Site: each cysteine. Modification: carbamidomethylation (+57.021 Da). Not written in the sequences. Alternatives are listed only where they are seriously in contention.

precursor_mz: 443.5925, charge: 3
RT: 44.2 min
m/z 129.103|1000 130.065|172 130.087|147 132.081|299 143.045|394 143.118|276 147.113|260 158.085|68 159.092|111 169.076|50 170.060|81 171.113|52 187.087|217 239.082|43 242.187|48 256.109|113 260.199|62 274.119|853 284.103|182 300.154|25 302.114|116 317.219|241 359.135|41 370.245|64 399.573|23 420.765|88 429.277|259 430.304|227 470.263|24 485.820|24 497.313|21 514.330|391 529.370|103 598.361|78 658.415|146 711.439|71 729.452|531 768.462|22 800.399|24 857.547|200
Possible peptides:
- DWGLKAEVLGLK, very strong
Elemental formula: C62H101N15O17
Calculated mass: 1327.7500 Da
Intensity explained: 79%
Bonds covered: 10 of 11
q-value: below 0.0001
Measured neutral mass: 1327.756 Da
Order taken from the database: D1-W2
Annotated peaks: 147.11 y1 +K | 260.20 y2 +L | 317.22 y3 +G | 430.30 y4 +L | 529.37 y5 +V | 658.42 y6 +E | 729.45 y7 +A | 857.55 y8 +K | 429.28 y8(2+) | 485.82 y9(2+) +L | 514.33 y10(2+) +G | 302.11 b2 +DW | 359.14 b3 +G | 800.40 b7 | 129.10 y1-H2O | 130.09 y1-NH3 | 242.19 y2-H2O | 711.44 y7-H2O | 420.77 y8-NH3(2+) | 598.36 y11-H2O(2+) | 284.10 b2-H2O | 274.12 a2 | 143.12 int(GL-CO) | 171.11 int(GL) | 300.15 int(AEV) | 370.25 int(GLKA) | 159.09 immonium W

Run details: Sampled organism(s): Burkholderia sp. H5.7(2011). Experimental condition: strain: SRS-46; genome: SAMN08567954; material: cells; treatment: untreated (no uranium); dose: 0 µM uranium; time: 1 day; medium: 4 M medium with 0.04% yeast extract. Digestion protease: trypsin. The mass spectrometer was Q Exactive.